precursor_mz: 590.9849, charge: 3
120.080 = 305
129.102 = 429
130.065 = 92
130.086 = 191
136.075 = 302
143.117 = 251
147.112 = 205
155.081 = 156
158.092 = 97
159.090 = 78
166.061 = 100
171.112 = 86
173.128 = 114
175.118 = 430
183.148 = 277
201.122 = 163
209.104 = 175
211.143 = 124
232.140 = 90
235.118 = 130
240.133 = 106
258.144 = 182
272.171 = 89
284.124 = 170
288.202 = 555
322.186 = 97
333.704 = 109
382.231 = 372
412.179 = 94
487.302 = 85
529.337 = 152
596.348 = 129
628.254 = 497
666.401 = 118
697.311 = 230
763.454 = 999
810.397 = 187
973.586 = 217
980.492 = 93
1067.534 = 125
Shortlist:
  VAPGEQTDPIPHQLLR, 0.90
Formula: C78H127N23O24 | Calculated mass: 1769.9424 Da | Precursor error: -5.4 ppm | Share of listed intensity explained: 57% | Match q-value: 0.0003 | Protein match: DNA helicase MCM8 (Mcm8, Q9CWV1) | Location: 645-660 | Species: Mus musculus | Precursor neutral mass: 1769.933 Da
Annotation: 175.118 [y1], 288.202 [y2], 666.401 [y5], 333.704 [y5²⁺], 763.454 [y6], 382.231 [y6²⁺], 973.586 [y8], 487.302 [y8²⁺], 171.112 [b2], 158.092 [y1-NH3], 143.117 [a2], 155.081 [internal-PG], 183.148 [internal-PI-CO], 211.143 [internal-PI], 235.118 [internal-PH], 284.124 [internal-PGE], 412.179 [internal-PGEQ], 628.254 [internal-PGEQTD]

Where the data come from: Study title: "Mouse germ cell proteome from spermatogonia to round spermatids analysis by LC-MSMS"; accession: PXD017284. The material is from Mus musculus. Sample conditions: material: male germ cells; fraction: fraction 2. The sample was digested using trypsin. Measured on Q Exactive HF (HCD).